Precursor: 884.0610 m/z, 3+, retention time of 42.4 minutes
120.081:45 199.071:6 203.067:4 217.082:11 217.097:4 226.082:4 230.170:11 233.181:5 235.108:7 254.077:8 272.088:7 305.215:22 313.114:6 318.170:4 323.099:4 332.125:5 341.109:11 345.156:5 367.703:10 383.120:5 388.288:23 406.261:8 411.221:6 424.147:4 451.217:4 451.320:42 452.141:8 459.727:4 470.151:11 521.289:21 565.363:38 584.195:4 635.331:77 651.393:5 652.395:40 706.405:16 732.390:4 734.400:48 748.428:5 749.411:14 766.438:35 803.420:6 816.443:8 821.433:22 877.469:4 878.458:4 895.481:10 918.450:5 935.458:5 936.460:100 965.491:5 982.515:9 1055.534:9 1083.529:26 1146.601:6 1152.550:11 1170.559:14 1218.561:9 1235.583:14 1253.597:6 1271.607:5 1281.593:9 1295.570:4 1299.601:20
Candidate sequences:
1. [TMTpro]-TDNVSDFSESS[Phospho]DSENSNK[TMTpro] - moderate
2. [TMTpro]-TDNVSDFSES[Phospho]SDSENSNK[TMTpro] - very weak
The peaks do not settle the modification site.
Protein: Probable JmjC domain-containing histone demethylation protein 2C (JMJD1C, Q15652)
Location: 369-386
Protein's organism: Homo sapiens
Neutral mass: 2649.161 Da
Peaks accounted for (top candidate): y1+ at 451.32, y2+ at 565.36, y3+ at 652.40, y4+ at 766.44, y5+ at 895.48, y6+ at 982.52, b1+ at 406.26, b2+ at 521.29, b3+ at 635.33, b4+ at 734.40, b5+ at 821.43, b6+ at 936.46, b7+ at 1083.53, b8+ at 1170.56, b9+ at 1299.60, y4-H2O+ at 748.43, y4-NH3+ at 749.41, y5-H2O+ at 877.47, y5-NH3+ at 878.46, y6-NH3+ at 965.49, y9-H3PO4+ at 1253.60, b5-H2O+ at 803.42, b6-H2O+ at 918.45, b8-H2O+ at 1152.55, b9-H2O+ at 1281.59, a4+ at 706.41, a7+ at 1055.53, a9+ at 1271.61, int(SE-H2O) at 199.07, int(SD) at 203.07, int(SE) at 217.08, int(FS-H2O) at 217.10, int(FS) at 235.11, imm. F at 120.08, whole tag at 305.22

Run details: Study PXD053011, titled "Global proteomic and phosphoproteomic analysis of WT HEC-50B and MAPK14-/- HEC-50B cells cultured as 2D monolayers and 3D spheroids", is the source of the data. This one is from Homo sapiens. Conditions of this sample: strain: HEC-50B; material: cells; time: 12 days culture; extract: phosphopeptides (Fe-NTA enrichment); mixed conditions: wild type and MAPK14 knockout, 2D monolayer and 3D spheroid; fraction: 4. The peptides result from digestion with trypsin. Fragmentation by HCD; spectra measured on Orbitrap Exploris 480.